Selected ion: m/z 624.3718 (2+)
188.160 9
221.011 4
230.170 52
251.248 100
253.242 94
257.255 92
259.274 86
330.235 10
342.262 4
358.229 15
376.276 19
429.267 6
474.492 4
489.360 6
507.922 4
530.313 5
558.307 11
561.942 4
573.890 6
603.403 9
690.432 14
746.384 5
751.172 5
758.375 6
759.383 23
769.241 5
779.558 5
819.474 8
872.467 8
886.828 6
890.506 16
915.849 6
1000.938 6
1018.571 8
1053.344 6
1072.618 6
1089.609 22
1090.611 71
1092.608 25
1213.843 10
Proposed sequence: [TMT6plex]-QAESNLK[TMT6plex], probability 99%
PTMs: a TMT 6/10/11-plex tag on the N-terminus and a TMT 6/10/11-plex tag on K7; Formula: C48[13C]8H96N12[15N]2O17; Share of listed intensity explained: 25%; Cleavages seen: 6 of 6; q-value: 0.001; Observed mass: 1246.729 Da; Stretches of unproven order: none
Ions assigned:
| m/z | ion |
|---|---|
| 376.276 | y1 |
| 489.360 | y2 |
| 603.403 | y3 |
| 690.432 | y4 |
| 819.474 | y5 |
| 890.506 | y6 |
| 358.229 | b1 |
| 429.267 | b2 |
| 558.307 | b3 |
| 759.383 | b5 |
| 872.467 | b6 |
| 330.235 | a1 |
| 530.313 | a3 |
| 230.170 | cleaved tag |

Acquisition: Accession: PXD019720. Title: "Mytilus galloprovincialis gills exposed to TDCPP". The biological source of the sample is Mytilus galloprovincialis. Recorded for this sample: run type: fraction series; material: gills; mixed conditions: control, solvent control (acetone) and TDCPP 10 µg/L at 7 and 28 days; extract: high pH reversed-phase peptide fraction; fraction: fraction 3. The proteins had been digested by trypsin. The peptides were measured on LTQ Orbitrap Elite.